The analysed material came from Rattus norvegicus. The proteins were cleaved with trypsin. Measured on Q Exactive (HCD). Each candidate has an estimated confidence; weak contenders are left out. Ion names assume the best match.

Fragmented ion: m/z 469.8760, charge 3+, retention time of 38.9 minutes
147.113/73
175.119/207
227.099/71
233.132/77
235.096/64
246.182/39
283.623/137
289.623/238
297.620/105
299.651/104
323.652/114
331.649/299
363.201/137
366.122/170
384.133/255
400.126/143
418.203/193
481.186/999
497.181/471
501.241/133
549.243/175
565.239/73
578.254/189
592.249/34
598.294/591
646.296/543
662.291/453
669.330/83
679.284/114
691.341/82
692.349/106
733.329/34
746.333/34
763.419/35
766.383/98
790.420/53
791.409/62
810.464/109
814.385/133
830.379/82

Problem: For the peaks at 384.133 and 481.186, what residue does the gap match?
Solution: Peak-to-peak difference 97.053; matches proline (P), residue mass 97.053.

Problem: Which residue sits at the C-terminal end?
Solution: The residue is arginine (R).

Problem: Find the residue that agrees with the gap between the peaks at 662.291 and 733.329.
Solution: The two peaks differ by 71.038; this matches alanine (A), residue mass 71.037.

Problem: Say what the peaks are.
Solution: 175.119 (y1 +R) | 418.203 (y3 +QD) | 565.239 (y4 +M[Oxidation]) | 662.291 (y5 +P) | 331.649 (y5++) | 733.329 (y6 +A) | 830.379 (y7 +P) | 384.133 (b3 +HMD) | 481.186 (b4 +P) | 289.623 (b5++ +P) | 746.333 (b7 +PA) | 501.241 (y4-CH4SO) | 598.294 (y5-CH4SO) | 299.651 (y5-CH4SO++) | 669.330 (y6-CH4SO) | 766.383 (y7-CH4SO) | 366.122 (b3-H2O) | 363.201 (int. PPPA)

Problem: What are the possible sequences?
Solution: HMDPPPAPM[Oxidation]QDR
Probability correct: 0.99

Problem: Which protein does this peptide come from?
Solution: Microtubule-associated protein 1B (Map1b, P15205), residues 2190 to 2201.

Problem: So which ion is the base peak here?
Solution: The peak at m/z 481.186 is b4: the first 4 residues (HMDP), charge 1+.